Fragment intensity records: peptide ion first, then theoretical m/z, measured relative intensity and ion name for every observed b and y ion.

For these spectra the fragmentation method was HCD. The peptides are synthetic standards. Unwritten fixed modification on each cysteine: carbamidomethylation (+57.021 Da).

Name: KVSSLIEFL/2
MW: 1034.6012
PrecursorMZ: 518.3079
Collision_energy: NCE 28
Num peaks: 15
132.102 416 y1
228.171 16 b2
279.170 657 y2
314.705 29 b6++
315.203 30 b3
379.226 97 b7++
402.235 16 b4
408.213 57 y3
452.761 23 b8++
515.319 156 b5
521.297 19 y4
628.403 303 b6
721.413 14 y6
757.445 999 b7
904.514 406 b8

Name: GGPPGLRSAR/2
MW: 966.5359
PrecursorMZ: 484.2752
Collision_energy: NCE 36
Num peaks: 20
115.050 85 b2
175.119 999 y1
212.103 470 b3
246.156 79 y2
301.690 41 y5++
309.156 85 b4
330.201 12 y6++
333.188 263 y3
361.701 43 b8++
366.177 59 b5
378.727 224 y7++
427.254 846 y8++
455.764 221 y9++
479.261 57 b6
489.289 17 y4
635.362 101 b7
659.395 98 y6
722.394 293 b8
756.448 473 y7
793.432 307 b9

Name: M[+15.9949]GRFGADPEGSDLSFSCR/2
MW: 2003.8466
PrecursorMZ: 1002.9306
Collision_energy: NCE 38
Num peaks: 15
175.119 180 y1
205.064 25 b2
335.150 30 y2
422.182 65 y3
489.211 25 b9++
569.250 47 y4
656.282 71 y5
751.319 238 b7
769.366 458 y6
884.393 48 y7
929.413 97 y17++
971.425 231 y8
1028.447 182 y9
1236.495 129 b12
1254.542 999 y11

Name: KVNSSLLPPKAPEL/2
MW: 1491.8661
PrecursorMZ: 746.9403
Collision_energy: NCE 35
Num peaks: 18
132.102 40 y1
228.171 72 b2
261.145 65 y2
342.214 47 b3
358.197 867 y3
429.234 190 y4
516.278 46 b5
557.329 60 y5
568.345 46 b11++
629.362 131 b6
654.382 113 y6
742.446 469 b7
751.435 999 y7
839.499 69 b8
864.519 52 y8
1064.635 43 y10
1064.646 43 b10
1135.683 129 b11

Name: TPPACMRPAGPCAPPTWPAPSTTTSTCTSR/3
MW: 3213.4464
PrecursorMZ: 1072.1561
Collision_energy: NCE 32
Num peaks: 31
175.119 39 y1
199.108 139 b2
296.160 118 b3
599.772 252 y11++
624.277 44 y5
683.817 139 y13++
684.305 160 b13++
711.309 47 y6
732.831 90 b14++
776.857 85 y14++
781.357 62 b15++
812.357 52 y7
814.370 90 b7
831.881 62 b16++
911.423 82 b8
913.404 95 y8
924.433 381 y17++
924.921 483 b17++
1014.452 83 y9
1039.481 87 b10
1101.484 87 y10
1198.537 481 y11
1269.574 165 y12
1296.565 58 b12
1366.627 835 y13
1367.602 999 b13
1464.654 48 b14
1508.680 63 y28++
1552.706 84 y14
1750.807 66 y16
1848.834 61 b17

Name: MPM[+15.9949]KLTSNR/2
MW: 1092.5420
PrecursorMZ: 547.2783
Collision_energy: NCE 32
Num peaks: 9
175.119 106 y1
359.714 126 y6++
376.194 114 y3
433.232 293 y7++
477.242 280 y4
481.758 999 y8++
590.326 277 y5
718.421 301 y6
865.456 126 y7

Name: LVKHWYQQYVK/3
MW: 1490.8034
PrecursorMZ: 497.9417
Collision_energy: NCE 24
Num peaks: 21
147.113 160 y1
213.160 162 b2
246.181 48 y2
332.700 39 b5++
409.245 32 y3
414.232 72 b6++
414.716 40 y6++
478.314 59 b4
507.756 90 y7++
537.303 87 y4
542.290 103 b8++
576.285 375 y8++
623.822 188 b9++
640.333 999 y9++
664.393 33 b5
665.362 212 y5
673.356 137 b10++
689.867 592 y10++
828.425 139 y6
1014.504 119 y7
1151.563 37 y8

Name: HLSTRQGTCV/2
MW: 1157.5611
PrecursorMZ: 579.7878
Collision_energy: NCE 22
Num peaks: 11
251.150 825 b2
278.117 45 y2
338.182 25 b3
511.258 65 y9++
521.248 165 b9++
564.245 19 y5
595.331 45 b5
723.390 18 b6
821.393 87 y7
908.425 999 y8
1021.510 232 y9

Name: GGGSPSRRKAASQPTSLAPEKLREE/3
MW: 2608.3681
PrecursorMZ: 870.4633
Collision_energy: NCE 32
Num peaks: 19
148.060 102 y1
442.246 118 b9++
450.743 129 y7++
556.800 151 b12++
620.829 479 b13++
674.383 411 y5
685.370 218 y12++
749.399 102 y13++
819.937 330 b17++
855.456 686 b18++
900.479 999 y7
954.523 169 b10
968.503 692 b20++
971.516 623 y8
1032.551 238 b21++
1084.600 163 y9
1171.632 218 y10
1272.679 123 y11
1369.732 631 y12

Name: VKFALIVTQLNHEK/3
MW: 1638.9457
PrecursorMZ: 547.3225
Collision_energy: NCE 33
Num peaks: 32
147.113 185 y1
207.111 13 y3++
228.171 275 b2
276.155 83 y2
280.184 10 b5++
320.674 41 y5++
336.726 21 b6++
384.704 34 y6++
386.260 17 b7++
413.214 259 y3
435.227 268 y7++
436.784 18 b8++
446.276 68 b4
484.762 138 y8++
527.257 352 y4
541.304 296 y9++
559.360 336 b5
597.846 181 y10++
633.364 184 y11++
640.341 468 y5
672.444 532 b6
706.898 361 y12++
747.427 17 b13++
768.400 321 y6
770.946 160 y13++
869.448 999 y7
872.560 16 b8
968.516 710 y8
1000.619 17 b9
1081.600 223 y9
1194.684 64 y10
1265.721 22 y11

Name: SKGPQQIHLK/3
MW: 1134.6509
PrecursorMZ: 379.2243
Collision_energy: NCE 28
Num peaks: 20
147.113 444 y1
199.132 64 y3++
216.134 513 b2
249.637 113 b5++
255.674 46 y4++
260.197 392 y2
273.156 148 b3
313.666 70 b6++
370.208 66 b4
397.256 667 y3
432.259 473 y7++
438.738 63 b8++
460.769 999 y8++
498.267 234 b5
510.340 493 y4
524.817 216 y9++
626.326 148 b6
638.398 397 y5
739.410 35 b7
766.457 212 y6

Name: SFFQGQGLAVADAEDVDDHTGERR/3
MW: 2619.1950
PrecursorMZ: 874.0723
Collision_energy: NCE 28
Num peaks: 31
175.119 50 y1
235.108 408 b2
331.220 58 y2
378.199 87 y6++
382.176 163 b3
435.712 57 y7++
493.226 18 y8++
510.235 58 b4
542.760 65 y9++
567.256 48 b5
600.274 25 y10++
664.795 15 y11++
695.315 27 b6
700.313 216 y12++
752.336 18 b7
755.391 233 y6
757.827 73 y13++
793.346 198 y14++
842.880 206 y15++
865.420 29 b8
870.418 124 y7
878.398 429 y16++
934.940 155 y17++
963.451 632 y18++
1027.480 167 y19++
1055.991 999 y20++
1084.513 42 y9
1120.020 192 y21++
1193.555 119 y22++
1199.540 12 y10
1399.620 33 y12